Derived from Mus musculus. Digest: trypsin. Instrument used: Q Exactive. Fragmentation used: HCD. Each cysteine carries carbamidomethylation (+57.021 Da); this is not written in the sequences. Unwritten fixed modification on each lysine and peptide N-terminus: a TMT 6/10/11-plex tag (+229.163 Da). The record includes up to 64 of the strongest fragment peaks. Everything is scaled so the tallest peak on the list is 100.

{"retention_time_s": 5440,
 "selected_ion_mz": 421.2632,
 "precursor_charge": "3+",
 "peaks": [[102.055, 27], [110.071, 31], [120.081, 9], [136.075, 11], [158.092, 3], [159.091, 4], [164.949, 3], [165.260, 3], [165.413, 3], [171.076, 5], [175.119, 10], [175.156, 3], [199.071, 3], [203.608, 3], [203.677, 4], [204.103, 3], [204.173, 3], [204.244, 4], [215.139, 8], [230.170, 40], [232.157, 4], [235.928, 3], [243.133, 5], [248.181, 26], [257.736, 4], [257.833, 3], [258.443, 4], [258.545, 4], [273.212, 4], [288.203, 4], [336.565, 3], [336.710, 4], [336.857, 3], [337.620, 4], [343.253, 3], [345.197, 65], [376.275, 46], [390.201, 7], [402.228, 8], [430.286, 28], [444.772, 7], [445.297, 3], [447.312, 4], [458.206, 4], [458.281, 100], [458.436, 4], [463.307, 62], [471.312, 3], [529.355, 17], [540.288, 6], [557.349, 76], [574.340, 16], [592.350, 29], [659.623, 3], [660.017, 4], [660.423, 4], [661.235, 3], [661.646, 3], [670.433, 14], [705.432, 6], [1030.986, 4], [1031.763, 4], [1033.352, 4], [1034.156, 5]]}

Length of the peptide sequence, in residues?
A total of 7 residues.

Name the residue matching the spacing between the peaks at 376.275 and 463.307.
The two peaks differ by 87.032; this matches serine (S), residue mass 87.032.

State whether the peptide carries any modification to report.
No reportable modification.

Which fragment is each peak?
376.275: y1
463.307: y2
232.157: y2++
592.350: y3
705.432: y4
345.197: b1
458.281: b2
557.349: b3
670.433: b4
445.297: y2-H2O
574.340: y3-H2O
430.286: a2
529.355: a3
215.139: internal LE-CO
243.133: internal LE
102.055: imm(E)
230.170: cleaved tag

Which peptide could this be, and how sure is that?
#1 DLVLESK: 99%